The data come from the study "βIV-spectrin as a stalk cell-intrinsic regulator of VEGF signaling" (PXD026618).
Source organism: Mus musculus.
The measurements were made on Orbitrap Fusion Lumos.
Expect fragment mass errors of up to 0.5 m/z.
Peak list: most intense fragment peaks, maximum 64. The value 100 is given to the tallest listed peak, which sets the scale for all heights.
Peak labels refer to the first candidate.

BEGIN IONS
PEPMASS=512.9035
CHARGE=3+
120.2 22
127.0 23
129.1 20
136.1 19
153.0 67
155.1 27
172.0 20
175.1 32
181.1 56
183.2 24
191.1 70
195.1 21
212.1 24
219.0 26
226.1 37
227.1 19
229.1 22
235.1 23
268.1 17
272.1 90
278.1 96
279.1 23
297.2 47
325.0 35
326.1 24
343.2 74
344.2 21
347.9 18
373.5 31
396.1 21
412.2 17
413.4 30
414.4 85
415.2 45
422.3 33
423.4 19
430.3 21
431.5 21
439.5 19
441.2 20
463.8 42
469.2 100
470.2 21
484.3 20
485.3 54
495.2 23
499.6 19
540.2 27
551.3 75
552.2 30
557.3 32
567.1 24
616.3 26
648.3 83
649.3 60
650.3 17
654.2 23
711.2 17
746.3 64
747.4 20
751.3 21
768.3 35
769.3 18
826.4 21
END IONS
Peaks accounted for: no assignments
Assignment: no reliable match